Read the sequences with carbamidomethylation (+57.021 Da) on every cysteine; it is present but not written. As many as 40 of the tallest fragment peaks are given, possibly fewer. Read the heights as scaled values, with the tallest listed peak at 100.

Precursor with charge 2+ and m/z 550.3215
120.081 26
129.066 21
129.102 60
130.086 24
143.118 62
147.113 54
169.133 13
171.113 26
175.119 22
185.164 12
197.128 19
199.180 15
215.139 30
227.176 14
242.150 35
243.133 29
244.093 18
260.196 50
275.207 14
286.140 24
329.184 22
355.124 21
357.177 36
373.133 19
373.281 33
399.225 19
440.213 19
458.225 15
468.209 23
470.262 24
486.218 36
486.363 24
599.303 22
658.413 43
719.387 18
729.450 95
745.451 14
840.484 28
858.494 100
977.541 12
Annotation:
- y8, 858.494
- y7, 729.450
- internal GI-CO, 143.118
- y1-H2O, 129.102
- y1, 147.113
- y2, 260.196
- y6, 658.413
- internal AGDI, 357.177
- b3, 242.150
- y3, 373.281
- internal IE-CO, 215.139
- internal IE, 243.133
- y8-H2O, 840.484
- internal GI, 171.113
- y4, 486.363
- y1-NH3, 130.086
- internal GDI, 286.140
- b2, 129.066
- internal GDII, 399.225
- internal EAGD, 373.133
- internal AGD, 244.093
- internal II-CO, 199.180
- internal II, 227.176
Putative peptide: AGIEAGDIILK
Estimated confidence: confident
PTMs: none
Formula: C49H86N12O16
Theoretical neutral mass: 1098.6285 Da
Error: -0.0 ppm
Source protein: Probable periplasmic serine endoprotease DegP-like (mucD, Q1LKM7)
Position in protein: 327-337
Organism: Cupriavidus metallidurans
Neutral mass: 1098.628 Da

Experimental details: The sample originates from Cupriavidus metallidurans CH34. Recorded for this sample: medium: Tris-buffered mineral salt medium with sodium gluconate. Protein digestion was performed with trypsin. Mass spectrometer: Orbitrap Exploris 480. Fragmentation method: HCD.